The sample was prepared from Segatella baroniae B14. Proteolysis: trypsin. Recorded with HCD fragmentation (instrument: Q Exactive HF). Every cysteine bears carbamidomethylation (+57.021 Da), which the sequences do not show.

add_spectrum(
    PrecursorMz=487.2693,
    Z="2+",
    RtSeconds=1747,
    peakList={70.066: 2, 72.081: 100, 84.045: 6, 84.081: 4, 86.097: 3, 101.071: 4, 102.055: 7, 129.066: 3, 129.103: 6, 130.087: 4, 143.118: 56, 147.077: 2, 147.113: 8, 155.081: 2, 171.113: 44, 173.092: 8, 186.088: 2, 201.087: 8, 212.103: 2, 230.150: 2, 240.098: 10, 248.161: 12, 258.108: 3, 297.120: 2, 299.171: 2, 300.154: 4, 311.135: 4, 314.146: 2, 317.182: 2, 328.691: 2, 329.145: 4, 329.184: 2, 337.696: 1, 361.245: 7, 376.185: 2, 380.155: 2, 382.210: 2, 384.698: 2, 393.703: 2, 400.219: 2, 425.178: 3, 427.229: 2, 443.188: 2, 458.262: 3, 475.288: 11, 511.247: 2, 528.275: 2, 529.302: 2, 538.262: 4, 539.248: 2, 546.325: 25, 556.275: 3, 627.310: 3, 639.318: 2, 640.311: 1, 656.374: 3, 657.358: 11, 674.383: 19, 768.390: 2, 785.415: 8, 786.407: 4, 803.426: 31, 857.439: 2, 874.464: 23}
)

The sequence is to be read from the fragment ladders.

The precursor is at m/z 487.2693, its charge is 2+, and its neutral mass is 972.524 Da.

y series, C-terminal residue first, counted from water plus a proton (19.018):
y1 147.113: +128.095 = K
y2 248.161: +101.048 = T
y3 361.245: +113.084 = L/I
y4 475.288: +114.043 = N
y5 546.325: +71.037 = A
y6 674.383: +128.058 = Q
y7 803.426: +129.043 = E
y8 874.464: +71.038 = A
From the final y ion to the full peptide (MH+): 99.07 = V

b ladder from the N-terminus, baseline proton = 1.007:
b2 171.113: +170.106 = a gap (could be A + V, or G + L/I, in either order)
b3 300.154: +129.041 = E

The peptide matched here is VAEQANLTK; its mass is calculated as 972.524 Da. The masses do not tell L from I, so that choice is not read from the ladders.

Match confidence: very strong, 99%
Annotation: {"y1": 147.113, "y2": 248.161, "y3": 361.245, "y4": 475.288, "y5": 546.325, "y6": 674.383, "y6²⁺": 337.696, "y7": 803.426, "y8": 874.464, "b2": 171.113, "b3": 300.154, "y1-H2O": 129.103, "y1-NH3": 130.087, "y2-H2O": 230.150, "y4-NH3": 458.262, "y5-NH3": 529.302, "y6-H2O": 656.374, "y6-NH3": 657.358, "y6-H2O²⁺": 328.691, "y6-NH3²⁺": 329.184, "y7-H2O": 785.415, "y7-NH3": 786.407, "y7-NH3²⁺": 393.703, "y8-NH3": 857.439, "a2": 143.118, "internal-AE-CO": 173.092, "internal-AN": 186.088, "internal-AE": 201.087, "internal-EQ-H2O": 240.098, "internal-EQ": 258.108, "internal-ANL": 299.171, "internal-AEQ-H2O": 311.135, "internal-QAN": 314.146, "internal-AEQ": 329.145, "internal-ANLT": 400.219, "internal-QANL": 427.229, "internal-EQAN": 443.188, "imm(V)": 72.081, "imm(E-H2O)": 84.045, "imm(K-NH3)": 84.081, "imm(L/I)": 86.097, "imm(Q)": 101.071, "imm(E)": 102.055}